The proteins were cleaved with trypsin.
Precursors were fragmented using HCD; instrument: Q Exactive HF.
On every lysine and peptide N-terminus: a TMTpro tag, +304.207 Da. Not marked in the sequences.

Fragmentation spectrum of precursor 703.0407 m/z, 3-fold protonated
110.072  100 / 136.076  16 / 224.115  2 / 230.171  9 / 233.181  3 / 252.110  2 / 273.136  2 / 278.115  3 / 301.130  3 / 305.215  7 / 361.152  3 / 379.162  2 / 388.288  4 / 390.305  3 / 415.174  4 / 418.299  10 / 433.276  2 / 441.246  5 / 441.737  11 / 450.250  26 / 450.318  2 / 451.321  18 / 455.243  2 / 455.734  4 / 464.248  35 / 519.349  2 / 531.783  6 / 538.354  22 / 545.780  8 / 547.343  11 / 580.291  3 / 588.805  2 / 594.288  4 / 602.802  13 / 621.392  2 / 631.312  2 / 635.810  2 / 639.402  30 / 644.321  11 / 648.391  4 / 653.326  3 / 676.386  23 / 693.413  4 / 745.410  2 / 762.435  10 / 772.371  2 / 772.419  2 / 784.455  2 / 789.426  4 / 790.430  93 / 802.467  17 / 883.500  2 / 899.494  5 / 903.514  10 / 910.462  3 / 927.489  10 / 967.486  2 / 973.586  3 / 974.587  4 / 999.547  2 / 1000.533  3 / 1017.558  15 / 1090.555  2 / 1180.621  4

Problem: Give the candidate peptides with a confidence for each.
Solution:
1. LEENHYNTYTSK	99%

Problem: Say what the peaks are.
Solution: 451.321 is y1 +K | 538.354 is y2 +S | 639.402 is y3 +T | 802.467 is y4 +Y | 903.514 is y5 +T | 1017.558 is y6 +N | 1180.621 is y7 +Y | 418.299 is b1 +L | 547.343 is b2 +E | 676.386 is b3 +E | 790.430 is b4 +N | 927.489 is b5 +H | 464.248 is b5²⁺ | 1090.555 is b6 +Y | 545.780 is b6²⁺ | 602.802 is b7²⁺ +N | 653.326 is b8²⁺ +T | 621.392 is y3-H2O | 784.455 is y4-H2O | 999.547 is y6-H2O | 1000.533 is y6-NH3 | 772.371 is y10-NH3²⁺ | 772.419 is b4-H2O | 910.462 is b5-NH3 | 455.243 is b5-H2O²⁺ | 455.734 is b5-NH3²⁺ | 594.288 is b7-NH3²⁺ | 644.321 is b8-H2O²⁺ | 390.305 is a1 | 519.349 is a2 | 648.391 is a3 | 762.435 is a4 | 899.494 is a5 | 224.115 is int(NH-CO) | 252.110 is int(NH) | 273.136 is int(HY-CO) | 278.115 is int(YN) | 301.130 is int(HY) | 361.152 is int(YNT-H2O) | 379.162 is int(YNT) | 415.174 is int(NHY) | 110.072 is imm H | 136.076 is imm Y | 305.215 is intact tag

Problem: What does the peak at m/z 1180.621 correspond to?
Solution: That peak, m/z 1180.621, is y7: the last 7 residues (YNTYTSK), charge 1+.